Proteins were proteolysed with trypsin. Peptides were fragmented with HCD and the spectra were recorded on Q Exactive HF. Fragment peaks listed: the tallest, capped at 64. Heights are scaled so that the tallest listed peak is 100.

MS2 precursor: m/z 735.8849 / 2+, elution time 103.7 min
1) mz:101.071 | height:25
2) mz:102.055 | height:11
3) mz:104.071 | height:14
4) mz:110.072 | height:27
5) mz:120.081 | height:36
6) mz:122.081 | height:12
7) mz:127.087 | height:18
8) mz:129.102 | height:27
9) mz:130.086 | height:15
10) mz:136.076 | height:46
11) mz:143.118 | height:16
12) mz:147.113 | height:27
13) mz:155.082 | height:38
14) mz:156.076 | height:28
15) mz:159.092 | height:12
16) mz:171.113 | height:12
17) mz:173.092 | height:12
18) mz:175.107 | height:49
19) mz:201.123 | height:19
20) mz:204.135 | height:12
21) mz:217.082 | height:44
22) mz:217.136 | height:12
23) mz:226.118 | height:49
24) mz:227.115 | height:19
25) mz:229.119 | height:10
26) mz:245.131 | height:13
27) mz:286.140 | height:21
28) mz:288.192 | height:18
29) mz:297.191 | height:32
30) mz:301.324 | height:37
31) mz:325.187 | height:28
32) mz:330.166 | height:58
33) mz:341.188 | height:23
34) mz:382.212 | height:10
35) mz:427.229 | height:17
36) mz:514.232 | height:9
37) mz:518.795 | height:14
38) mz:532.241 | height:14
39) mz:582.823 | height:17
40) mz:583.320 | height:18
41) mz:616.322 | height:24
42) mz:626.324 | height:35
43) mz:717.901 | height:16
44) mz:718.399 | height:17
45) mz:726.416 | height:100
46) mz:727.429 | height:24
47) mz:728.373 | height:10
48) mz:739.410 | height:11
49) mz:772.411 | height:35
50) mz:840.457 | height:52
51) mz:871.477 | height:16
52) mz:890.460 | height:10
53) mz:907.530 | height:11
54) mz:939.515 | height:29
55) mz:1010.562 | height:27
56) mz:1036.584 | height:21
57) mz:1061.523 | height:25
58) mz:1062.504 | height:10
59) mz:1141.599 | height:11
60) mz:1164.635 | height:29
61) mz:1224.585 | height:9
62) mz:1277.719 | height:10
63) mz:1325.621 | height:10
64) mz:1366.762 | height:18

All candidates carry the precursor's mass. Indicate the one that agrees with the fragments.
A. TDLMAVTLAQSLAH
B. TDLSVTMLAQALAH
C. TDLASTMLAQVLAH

The answer is A.

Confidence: 0.99
Assignments:
m/z 101.07: immonium Q
m/z 110.07: immonium H
m/z 156.08: y1
m/z 217.08: b2
m/z 227.12: y2
m/z 330.17: b3
m/z 427.23: y4
m/z 514.23: b5-H2O
m/z 532.24: b5
m/z 626.32: y6
m/z 739.41: y7
m/z 840.46: y8
m/z 939.52: y9
m/z 1010.56: y10
m/z 1141.60: y11